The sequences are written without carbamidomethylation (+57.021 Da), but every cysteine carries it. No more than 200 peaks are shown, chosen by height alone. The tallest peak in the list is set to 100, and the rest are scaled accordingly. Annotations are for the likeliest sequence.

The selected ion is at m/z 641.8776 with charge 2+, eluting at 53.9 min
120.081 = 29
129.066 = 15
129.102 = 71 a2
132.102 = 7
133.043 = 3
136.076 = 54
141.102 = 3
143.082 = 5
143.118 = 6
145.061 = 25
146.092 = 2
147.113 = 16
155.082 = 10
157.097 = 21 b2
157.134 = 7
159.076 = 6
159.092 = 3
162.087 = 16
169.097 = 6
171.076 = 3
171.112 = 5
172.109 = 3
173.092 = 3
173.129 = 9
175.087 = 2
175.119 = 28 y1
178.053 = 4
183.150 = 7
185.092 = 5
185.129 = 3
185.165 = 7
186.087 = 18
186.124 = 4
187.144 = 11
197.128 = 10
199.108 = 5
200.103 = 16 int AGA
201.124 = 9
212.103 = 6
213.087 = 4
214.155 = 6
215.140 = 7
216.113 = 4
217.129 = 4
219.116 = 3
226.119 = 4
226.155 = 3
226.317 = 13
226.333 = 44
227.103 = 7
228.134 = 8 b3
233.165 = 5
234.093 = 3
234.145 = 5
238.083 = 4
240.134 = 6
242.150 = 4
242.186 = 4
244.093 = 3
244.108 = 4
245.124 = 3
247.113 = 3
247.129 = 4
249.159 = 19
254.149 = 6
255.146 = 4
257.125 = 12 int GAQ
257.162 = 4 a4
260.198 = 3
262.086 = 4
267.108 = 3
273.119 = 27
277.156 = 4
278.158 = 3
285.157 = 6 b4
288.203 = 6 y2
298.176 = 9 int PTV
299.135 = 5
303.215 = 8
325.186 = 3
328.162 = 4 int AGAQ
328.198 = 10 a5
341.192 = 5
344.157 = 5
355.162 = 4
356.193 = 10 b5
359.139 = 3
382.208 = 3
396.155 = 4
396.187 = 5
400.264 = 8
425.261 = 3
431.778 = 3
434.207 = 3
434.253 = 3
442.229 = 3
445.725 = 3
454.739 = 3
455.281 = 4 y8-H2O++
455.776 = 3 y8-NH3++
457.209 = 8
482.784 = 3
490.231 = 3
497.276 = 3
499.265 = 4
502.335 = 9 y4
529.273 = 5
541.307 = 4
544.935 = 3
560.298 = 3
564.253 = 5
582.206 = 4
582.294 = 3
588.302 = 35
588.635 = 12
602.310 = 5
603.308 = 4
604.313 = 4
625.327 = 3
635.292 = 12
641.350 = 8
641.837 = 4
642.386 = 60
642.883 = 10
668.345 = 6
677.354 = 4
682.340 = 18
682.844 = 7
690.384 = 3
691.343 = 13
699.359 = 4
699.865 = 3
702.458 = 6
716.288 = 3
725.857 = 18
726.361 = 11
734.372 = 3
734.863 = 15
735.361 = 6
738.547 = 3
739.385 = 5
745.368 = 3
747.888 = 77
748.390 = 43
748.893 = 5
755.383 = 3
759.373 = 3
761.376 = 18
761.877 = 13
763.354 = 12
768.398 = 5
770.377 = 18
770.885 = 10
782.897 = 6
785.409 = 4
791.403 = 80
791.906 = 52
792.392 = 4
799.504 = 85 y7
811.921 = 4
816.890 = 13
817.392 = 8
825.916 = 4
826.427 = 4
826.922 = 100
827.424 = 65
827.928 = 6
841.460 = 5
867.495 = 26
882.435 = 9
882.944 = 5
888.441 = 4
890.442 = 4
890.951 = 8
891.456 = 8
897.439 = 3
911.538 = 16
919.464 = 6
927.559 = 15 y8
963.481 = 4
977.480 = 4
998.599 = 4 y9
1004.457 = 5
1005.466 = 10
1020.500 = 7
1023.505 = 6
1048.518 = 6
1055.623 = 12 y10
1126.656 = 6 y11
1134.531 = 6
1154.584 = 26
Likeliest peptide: GVAGAQPTVTLLR
Reliability: 0.99
Precursor error: +0.1 ppm | Bonds covered: 8 of 12 | Protein match: Prolow-density lipoprotein receptor-related protein 1 (Lrp1, G3V928) | Residues: 772-784 | Species: Rattus norvegicus | Order taken from the database: G1-V2, P7-V9, T10-L11

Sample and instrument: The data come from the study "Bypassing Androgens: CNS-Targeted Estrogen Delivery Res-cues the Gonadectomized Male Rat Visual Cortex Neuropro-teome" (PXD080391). Taxonomy: Rattus norvegicus. The digesting enzyme was trypsin. The mass spectrometer used for acquisition was Orbitrap Exploris 480.